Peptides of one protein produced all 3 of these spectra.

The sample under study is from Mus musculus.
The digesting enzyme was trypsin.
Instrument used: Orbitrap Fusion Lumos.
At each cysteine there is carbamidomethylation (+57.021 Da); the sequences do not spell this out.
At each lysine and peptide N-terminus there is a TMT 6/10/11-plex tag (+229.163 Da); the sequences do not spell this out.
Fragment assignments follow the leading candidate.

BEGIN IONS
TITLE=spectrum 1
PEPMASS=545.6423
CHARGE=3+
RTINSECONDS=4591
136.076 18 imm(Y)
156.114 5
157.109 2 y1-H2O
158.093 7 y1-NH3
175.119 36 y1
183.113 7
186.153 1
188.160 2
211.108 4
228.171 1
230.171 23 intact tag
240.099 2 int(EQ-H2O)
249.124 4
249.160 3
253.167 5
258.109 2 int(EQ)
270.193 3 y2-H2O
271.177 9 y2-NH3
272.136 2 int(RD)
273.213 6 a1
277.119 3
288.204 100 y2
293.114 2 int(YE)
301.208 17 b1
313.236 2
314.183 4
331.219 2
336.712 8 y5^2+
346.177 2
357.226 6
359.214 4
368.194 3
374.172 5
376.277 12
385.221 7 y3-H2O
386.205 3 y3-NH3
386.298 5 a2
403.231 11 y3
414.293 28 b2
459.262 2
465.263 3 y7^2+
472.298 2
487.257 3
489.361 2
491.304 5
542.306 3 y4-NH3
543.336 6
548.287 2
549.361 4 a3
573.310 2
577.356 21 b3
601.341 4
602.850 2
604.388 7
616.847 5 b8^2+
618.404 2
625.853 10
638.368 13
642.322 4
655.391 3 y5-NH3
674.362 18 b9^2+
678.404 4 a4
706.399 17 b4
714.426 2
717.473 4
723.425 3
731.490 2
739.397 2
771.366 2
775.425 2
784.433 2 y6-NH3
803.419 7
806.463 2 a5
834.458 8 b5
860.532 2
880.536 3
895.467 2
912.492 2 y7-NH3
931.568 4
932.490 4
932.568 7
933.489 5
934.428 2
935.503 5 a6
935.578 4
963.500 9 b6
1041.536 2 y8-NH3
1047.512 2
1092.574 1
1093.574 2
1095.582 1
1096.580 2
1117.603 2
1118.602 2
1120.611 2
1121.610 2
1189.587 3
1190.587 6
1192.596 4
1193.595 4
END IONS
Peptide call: ALYEQEIRDLR, 99%

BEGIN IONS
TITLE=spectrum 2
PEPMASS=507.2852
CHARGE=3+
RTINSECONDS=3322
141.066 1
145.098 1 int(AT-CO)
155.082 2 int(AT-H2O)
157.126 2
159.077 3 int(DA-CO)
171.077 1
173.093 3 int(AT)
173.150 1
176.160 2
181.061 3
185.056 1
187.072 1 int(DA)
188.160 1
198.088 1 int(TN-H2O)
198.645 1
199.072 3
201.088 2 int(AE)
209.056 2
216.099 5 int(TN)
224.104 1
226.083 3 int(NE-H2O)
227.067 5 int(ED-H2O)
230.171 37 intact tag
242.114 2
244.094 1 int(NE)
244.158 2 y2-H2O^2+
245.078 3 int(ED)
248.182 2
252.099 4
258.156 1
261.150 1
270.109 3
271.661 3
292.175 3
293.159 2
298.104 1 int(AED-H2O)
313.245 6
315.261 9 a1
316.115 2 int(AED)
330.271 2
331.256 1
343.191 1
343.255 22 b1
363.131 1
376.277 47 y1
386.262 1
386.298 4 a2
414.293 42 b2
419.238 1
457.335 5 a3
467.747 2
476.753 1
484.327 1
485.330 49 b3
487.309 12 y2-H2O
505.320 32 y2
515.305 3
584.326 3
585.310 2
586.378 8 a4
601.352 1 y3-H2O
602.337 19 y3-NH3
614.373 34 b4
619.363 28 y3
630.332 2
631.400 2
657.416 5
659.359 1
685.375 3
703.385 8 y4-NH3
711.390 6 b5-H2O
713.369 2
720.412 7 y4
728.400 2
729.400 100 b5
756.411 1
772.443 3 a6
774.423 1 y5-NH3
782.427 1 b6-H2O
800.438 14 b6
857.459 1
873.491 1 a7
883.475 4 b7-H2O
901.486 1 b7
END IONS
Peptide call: LAAEDATNEK, 99%

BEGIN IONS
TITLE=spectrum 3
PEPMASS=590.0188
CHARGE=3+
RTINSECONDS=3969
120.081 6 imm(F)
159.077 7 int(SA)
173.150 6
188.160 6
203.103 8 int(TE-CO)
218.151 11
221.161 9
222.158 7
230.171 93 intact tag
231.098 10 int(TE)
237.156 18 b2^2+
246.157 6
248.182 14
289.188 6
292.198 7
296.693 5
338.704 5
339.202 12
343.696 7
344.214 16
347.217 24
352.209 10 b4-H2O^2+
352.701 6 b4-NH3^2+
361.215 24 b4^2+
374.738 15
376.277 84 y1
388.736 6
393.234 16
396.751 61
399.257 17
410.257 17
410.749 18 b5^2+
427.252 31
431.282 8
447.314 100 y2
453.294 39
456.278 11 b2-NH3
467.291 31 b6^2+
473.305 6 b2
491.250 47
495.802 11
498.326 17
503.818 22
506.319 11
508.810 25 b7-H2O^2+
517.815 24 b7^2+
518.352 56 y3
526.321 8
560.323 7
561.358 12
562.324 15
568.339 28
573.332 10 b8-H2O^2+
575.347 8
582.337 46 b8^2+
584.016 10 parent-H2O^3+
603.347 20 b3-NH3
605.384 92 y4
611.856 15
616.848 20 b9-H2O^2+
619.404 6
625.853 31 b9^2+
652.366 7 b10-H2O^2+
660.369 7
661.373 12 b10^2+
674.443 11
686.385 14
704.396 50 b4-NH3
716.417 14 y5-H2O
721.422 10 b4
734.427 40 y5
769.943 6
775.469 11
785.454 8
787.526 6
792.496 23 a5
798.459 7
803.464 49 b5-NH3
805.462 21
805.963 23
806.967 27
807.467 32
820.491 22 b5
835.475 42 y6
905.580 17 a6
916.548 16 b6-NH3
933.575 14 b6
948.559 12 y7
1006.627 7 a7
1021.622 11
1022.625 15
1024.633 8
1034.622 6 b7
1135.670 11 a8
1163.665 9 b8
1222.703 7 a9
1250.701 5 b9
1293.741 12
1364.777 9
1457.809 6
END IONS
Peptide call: SRFTVLTESAAK, 99%

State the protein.
Neurofilament light polypeptide (Nefl, P08551).

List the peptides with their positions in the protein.
ALYEQEIRDLR (137-147), LAAEDATNEK (148-157), SRFTVLTESAAK (283-294).

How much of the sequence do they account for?
The coverage comes to 33 of 543 residues, or 6%.